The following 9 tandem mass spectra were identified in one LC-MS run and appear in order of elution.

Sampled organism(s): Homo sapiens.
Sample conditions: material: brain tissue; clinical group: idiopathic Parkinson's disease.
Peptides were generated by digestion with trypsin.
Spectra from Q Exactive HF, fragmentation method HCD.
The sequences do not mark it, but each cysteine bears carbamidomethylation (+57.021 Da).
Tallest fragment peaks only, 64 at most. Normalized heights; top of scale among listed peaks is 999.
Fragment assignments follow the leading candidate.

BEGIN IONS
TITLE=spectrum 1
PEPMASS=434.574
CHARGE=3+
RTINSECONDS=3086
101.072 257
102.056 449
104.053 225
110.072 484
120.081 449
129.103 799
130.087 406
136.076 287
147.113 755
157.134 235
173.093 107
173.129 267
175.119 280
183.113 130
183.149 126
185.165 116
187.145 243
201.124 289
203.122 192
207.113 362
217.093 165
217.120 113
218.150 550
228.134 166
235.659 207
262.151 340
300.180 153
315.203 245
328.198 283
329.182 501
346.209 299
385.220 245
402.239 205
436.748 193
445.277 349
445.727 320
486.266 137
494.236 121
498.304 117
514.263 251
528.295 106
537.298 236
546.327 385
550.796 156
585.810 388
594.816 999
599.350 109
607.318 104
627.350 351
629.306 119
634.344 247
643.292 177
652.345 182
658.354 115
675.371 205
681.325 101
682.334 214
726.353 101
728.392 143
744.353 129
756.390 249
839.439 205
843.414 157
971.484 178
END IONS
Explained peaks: 101.072 -> Q immonium; 102.056 -> E immonium; 129.103 -> y1-H2O; 130.087 -> y1-NH3; 147.113 -> y1; 201.124 -> a2; 218.150 -> y2; 328.198 -> y3-H2O; 329.182 -> y3-NH3; 346.209 -> y3; 385.220 -> b3; 445.277 -> y4; 498.304 -> b4; 514.263 -> int DRLE; 528.295 -> y9-H2O++; 537.298 -> y9++; 546.327 -> y5; 585.810 -> y10-H2O++; 594.816 -> y10++; 599.350 -> a5; 627.350 -> b5; 675.371 -> y6; 728.392 -> a6; 756.390 -> b6
Suggested sequence: LDRLEETVQAK
P(correct): 99%
Intensity explained: 52%; Protein match: Coronin-1A (CORO1A, P31146); Location: 451-461

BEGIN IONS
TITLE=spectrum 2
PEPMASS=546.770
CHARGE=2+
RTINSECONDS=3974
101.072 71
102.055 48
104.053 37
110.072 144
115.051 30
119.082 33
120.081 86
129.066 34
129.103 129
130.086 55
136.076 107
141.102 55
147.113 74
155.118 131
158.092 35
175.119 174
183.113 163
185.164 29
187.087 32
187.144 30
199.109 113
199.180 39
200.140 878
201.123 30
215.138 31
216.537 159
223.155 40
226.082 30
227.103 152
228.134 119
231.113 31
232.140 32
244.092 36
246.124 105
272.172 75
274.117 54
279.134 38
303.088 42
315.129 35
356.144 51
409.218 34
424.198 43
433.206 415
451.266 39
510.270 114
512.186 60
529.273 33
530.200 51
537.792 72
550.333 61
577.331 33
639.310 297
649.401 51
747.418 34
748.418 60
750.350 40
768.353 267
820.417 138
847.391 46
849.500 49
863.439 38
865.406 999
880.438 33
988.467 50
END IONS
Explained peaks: 102.055 -> E immonium; 120.081 -> F immonium; 158.092 -> y1-NH3; 175.119 -> y1; 199.109 -> int PE-CO; 200.140 -> a2; 227.103 -> int PE; 228.134 -> b2; 356.144 -> int PEE; 409.218 -> y3; 424.198 -> y7-H2O++; 433.206 -> y7++; 510.270 -> y4; 639.310 -> y5; 768.353 -> y6; 847.391 -> y7-H2O; 865.406 -> y7
Suggested sequence: NLPEETFSR
P(correct): 99%
Intensity explained: 58%; Protein match: Huntingtin (HTT, P42858); Location: 1734-1742

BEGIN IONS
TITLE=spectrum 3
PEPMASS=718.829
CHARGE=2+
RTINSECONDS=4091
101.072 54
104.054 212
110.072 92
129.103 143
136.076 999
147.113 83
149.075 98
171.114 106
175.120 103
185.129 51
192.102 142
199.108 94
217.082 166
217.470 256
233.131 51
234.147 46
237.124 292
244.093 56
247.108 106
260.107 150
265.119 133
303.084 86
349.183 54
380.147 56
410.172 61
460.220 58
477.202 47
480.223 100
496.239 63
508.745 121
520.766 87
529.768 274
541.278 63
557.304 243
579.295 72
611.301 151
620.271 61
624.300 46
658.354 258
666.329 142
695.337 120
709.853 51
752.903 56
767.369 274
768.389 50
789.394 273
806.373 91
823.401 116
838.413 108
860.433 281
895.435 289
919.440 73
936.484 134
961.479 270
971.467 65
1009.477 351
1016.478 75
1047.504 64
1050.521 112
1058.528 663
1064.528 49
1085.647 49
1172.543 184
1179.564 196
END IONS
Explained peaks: 104.054 -> M immonium; 136.076 -> Y immonium; 175.120 -> y1; 237.124 -> a2; 247.108 -> b2-H2O; 265.119 -> b2; 349.183 -> y3; 410.172 -> b3-H2O; 480.223 -> y4; 496.239 -> y10-H2O++; 579.295 -> y5; 666.329 -> y6; 767.369 -> y7; 838.413 -> y8; 895.435 -> y9; 1009.477 -> y10; 1172.543 -> y11
Suggested sequence: YTYNGATSVMSSR
P(correct): 99%
Intensity explained: 37%; Protein match: Claudin-10 (CLDN10, P78369); Location: 192-204

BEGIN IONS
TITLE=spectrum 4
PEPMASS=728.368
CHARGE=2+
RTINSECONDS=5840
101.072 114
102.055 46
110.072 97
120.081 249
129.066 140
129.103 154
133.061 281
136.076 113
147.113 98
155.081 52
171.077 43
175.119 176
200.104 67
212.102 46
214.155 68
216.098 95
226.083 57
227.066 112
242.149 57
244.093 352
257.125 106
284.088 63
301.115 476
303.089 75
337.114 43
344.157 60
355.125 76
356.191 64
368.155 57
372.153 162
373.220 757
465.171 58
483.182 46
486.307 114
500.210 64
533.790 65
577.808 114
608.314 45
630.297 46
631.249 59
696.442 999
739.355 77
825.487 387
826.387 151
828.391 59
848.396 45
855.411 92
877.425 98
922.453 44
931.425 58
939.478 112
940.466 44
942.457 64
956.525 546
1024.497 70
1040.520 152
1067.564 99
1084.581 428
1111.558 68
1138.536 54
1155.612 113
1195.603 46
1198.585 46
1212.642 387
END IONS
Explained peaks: 101.072 -> Q immonium; 102.055 -> E immonium; 129.066 -> int GA; 175.119 -> y1; 200.104 -> int AQ; 216.098 -> a2; 226.083 -> b2-H2O; 227.066 -> b2-NH3; 244.093 -> b2; 257.125 -> int QGA; 284.088 -> b3-NH3; 301.115 -> b3; 344.157 -> a4; 355.125 -> b4-NH3; 356.191 -> y3-NH3; 372.153 -> b4; 373.220 -> y3; 483.182 -> b5-NH3; 486.307 -> y4; 500.210 -> b5; 533.790 -> y9-H2O++; 631.249 -> b6; 696.442 -> y6; 825.487 -> y7; 956.525 -> y8; 1067.564 -> y9-NH3; 1084.581 -> y9; 1155.612 -> y10; 1195.603 -> y11-NH3; 1212.642 -> y11
Suggested sequence: DQGAQMEPLLPTR
P(correct): 99%
Intensity explained: 68%; Protein match: Sodium-driven chloride bicarbonate exchanger (SLC4A10, Q6U841); Location: 5-17
Looks chimeric with: LYHSEAFTVNFGDTEEAKK (3+, m/z 729.35): 147.113 -> y1; 848.396 -> b7; 877.425 -> y8; 1024.497 -> y9; 1138.536 -> y10

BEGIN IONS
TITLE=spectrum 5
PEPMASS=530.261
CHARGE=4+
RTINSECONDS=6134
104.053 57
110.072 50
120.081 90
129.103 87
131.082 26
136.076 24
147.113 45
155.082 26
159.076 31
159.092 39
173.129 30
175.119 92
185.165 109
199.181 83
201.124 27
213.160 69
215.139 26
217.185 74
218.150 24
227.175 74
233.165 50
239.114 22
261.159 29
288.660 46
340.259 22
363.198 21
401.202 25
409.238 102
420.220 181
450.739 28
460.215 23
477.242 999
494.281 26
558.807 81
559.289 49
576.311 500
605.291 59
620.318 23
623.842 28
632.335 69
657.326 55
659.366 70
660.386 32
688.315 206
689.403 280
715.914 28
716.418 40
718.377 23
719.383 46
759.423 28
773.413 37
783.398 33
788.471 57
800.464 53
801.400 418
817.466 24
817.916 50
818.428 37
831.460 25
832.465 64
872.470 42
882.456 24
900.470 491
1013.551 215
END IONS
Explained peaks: 104.053 -> M immonium; 110.072 -> H immonium; 120.081 -> F immonium; 159.092 -> W immonium; 175.119 -> y1; 494.281 -> y8++; 558.807 -> y9++; 620.318 -> y15+++; 632.335 -> y10++; 817.916 -> y13++
Suggested sequence: MQSHGQWFEVDRTEVIR
P(correct): 90%
Intensity explained: 10%; Protein match: Copine-4 (CPNE4, Q96A23); Location: 52-68
Looks chimeric with: KSDIDEIVLVGGSTR (3+, m/z 530.29): 363.198 -> y3; 420.220 -> y4; 477.242 -> y5; 576.311 -> y6; 688.315 -> b6; 801.400 -> b7; 900.470 -> b8; 1013.551 -> b9

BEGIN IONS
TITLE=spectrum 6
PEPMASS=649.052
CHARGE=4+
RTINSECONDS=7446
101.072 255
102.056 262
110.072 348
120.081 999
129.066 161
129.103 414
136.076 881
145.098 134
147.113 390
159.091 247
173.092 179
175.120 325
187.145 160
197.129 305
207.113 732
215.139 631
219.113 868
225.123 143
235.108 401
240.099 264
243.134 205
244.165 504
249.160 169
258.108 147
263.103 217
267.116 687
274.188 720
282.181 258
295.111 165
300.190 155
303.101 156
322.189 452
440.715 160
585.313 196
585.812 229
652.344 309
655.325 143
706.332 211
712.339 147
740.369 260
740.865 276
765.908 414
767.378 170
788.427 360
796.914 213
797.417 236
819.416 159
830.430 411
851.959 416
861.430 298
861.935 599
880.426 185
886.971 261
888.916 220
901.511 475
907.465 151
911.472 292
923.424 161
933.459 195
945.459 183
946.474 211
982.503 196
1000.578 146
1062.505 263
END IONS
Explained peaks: 101.072 -> Q immonium; 102.056 -> E immonium; 110.072 -> H immonium; 120.081 -> F immonium; 136.076 -> Y immonium; 175.120 -> y1; 267.116 -> a2; 274.188 -> y2; 295.111 -> b2; 712.339 -> y6; 888.916 -> y15++; 945.459 -> y16++
Suggested sequence: YMFDFLDEQADKHQIHDADVR
P(correct): 90%
Intensity explained: 26%; Protein match: Plexin-A1 (PLXNA1, Q9UIW2); Location: 1717-1737

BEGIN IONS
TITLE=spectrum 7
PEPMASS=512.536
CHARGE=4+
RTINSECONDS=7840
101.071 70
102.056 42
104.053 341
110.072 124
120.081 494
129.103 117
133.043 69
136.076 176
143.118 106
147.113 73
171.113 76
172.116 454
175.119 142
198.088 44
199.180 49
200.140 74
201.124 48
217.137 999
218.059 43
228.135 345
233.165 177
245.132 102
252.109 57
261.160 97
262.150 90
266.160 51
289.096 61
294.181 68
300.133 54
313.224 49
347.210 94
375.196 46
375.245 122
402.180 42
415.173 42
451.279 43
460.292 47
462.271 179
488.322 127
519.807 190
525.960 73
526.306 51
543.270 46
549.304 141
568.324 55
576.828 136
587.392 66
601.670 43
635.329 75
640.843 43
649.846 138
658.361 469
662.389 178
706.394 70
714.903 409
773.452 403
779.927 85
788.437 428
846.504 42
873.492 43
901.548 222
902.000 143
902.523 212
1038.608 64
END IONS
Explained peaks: 102.056 -> E immonium; 104.053 -> M immonium; 110.072 -> H immonium; 120.081 -> F immonium; 136.076 -> Y immonium; 143.118 -> int IG-CO; 171.113 -> int IG; 175.119 -> y1; 201.124 -> int IS; 217.137 -> a2; 228.135 -> int IGG; 233.165 -> int LF-CO; 245.132 -> b2; 252.109 -> int NH; 261.160 -> int LF; 262.150 -> y2; 266.160 -> int HK; 415.173 -> int YNH; 451.279 -> y8++; 488.322 -> y4; 519.807 -> y9++; 525.960 -> y13+++; 543.270 -> int YNHK; 576.828 -> y10++; 587.392 -> y5; 601.670 -> y16+++; 649.846 -> y11-NH3++; 658.361 -> y11++; 706.394 -> y12-NH3++; 714.903 -> y12++; 773.452 -> y7; 779.927 -> y13-NH3++; 788.437 -> y13++; 873.492 -> y15++; 901.548 -> y8; 902.000 -> y16++; 1038.608 -> y9
Suggested sequence: MIGGLFIYNHKGEVLISR
P(correct): 99%
Intensity explained: 72%; Protein match: AP-2 complex subunit mu (AP2M1, Q96CW1); Location: 1-18

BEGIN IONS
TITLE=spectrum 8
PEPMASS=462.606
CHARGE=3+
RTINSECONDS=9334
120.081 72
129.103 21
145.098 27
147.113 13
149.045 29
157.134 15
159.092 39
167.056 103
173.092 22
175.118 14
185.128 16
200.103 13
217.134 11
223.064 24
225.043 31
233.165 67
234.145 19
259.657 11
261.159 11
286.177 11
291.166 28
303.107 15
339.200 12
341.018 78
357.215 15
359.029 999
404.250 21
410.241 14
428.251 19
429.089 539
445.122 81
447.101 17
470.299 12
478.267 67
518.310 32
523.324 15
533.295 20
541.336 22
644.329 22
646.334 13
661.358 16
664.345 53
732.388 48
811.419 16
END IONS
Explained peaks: 129.103 -> y1-H2O; 145.098 -> a2; 147.113 -> y1; 173.092 -> b2; 234.145 -> y2; 286.177 -> b3; 291.166 -> y3; 339.200 -> b4-H2O; 357.215 -> b4; 404.250 -> y4; 470.299 -> b5; 523.324 -> b6-H2O; 533.295 -> y5; 541.336 -> b6; 644.329 -> y6-NH3; 661.358 -> y6; 732.388 -> y7
Suggested sequence: TALALAIAQELGSK
P(correct): 90%
Intensity explained: 13%; Protein match: RuvB-like 1 (RUVBL1, Q9Y265); Location: 77-90

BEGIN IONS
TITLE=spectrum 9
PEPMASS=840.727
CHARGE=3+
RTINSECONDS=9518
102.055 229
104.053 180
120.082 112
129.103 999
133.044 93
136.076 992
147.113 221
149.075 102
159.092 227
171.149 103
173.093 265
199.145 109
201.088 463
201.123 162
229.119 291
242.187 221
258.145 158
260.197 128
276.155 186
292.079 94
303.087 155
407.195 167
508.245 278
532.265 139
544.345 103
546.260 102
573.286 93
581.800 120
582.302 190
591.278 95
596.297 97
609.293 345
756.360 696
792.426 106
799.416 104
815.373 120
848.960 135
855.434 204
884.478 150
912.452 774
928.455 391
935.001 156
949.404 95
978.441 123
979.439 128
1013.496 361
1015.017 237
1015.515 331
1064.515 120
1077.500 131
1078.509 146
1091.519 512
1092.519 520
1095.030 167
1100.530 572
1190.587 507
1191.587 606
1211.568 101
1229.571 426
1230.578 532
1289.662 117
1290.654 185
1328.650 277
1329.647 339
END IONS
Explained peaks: 102.055 -> E immonium; 104.053 -> M immonium; 129.103 -> y1-H2O; 133.044 -> C(cam) immonium; 147.113 -> y1; 173.093 -> a2; 201.088 -> b2; 260.197 -> y2; 544.345 -> y5; 848.960 -> y15++; 884.478 -> y16++; 935.001 -> y17++; 1015.017 -> y18++; 1015.515 -> y18++ M+1; 1095.030 -> y19++
Suggested sequence: AEMCCTALNSEHMNTLLGNILK
P(correct): 90%
Intensity explained: 23%; Protein match: Ryanodine receptor 2 (RYR2, Q92736); Location: 3261-3282
Looks chimeric with: IKWGDAGAEYVVESTGVFTTMEK (3+, m/z 840.08): 242.187 -> b2; 276.155 -> y2; 407.195 -> y3; 508.245 -> y4; 609.293 -> y5; 756.360 -> y6; 799.416 -> b8; 855.434 -> y7; 912.452 -> y8; 928.455 -> b9; 1013.496 -> y9; 1091.519 -> b10; 1100.530 -> y10; 1190.587 -> b11; 1229.571 -> y11; 1289.662 -> b12; 1328.650 -> y12